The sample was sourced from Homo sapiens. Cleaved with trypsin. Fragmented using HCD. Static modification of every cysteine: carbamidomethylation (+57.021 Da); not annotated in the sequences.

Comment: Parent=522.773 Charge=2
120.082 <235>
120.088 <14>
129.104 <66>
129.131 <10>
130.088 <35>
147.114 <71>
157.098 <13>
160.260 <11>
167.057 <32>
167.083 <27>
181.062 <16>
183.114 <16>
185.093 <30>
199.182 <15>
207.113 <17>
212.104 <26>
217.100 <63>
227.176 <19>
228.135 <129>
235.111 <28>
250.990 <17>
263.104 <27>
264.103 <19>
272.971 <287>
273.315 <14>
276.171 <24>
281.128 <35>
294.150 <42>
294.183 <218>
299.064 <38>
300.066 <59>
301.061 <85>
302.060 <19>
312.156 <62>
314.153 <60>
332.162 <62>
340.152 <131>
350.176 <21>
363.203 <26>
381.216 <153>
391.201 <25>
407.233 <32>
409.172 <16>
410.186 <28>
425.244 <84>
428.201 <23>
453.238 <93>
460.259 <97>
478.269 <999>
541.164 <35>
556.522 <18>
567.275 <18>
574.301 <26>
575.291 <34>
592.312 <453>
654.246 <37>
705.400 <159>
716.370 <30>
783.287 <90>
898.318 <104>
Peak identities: 147.11 = y1 | 294.18 = y2 | 381.22 = y3 | 478.27 = y4 | 592.31 = y5 | 705.40 = y6 | 340.15 = b3 | 453.24 = b4 | 129.10 = y1-H2O | 130.09 = y1-NH3 | 276.17 = y2-H2O | 363.20 = y3-H2O | 460.26 = y4-H2O | 574.30 = y5-H2O | 575.29 = y5-NH3 | 312.16 = a3 | 425.24 = a4 | 157.10 = PS-CO internal | 167.08 = PS-H2O internal | 185.09 = PS internal | 199.18 = LL-CO internal | 207.11 = SF-CO internal | 212.10 = NP internal | 217.10 = SF-H2O internal | 227.18 = LL internal | 228.14 = LN internal | 235.11 = SF internal | 314.15 = PSF-H2O internal | 332.16 = PSF internal | 120.08 = imm. F
ID: [Gln->pyro-Glu]-QDLLNPSFK (very strong)
Modifications: cyclisation to pyroglutamate on the N-terminus
Backbone bonds with an ion: 6 of 8
Species: Homo sapiens
Order not fixed by the main ion series: Q1-L3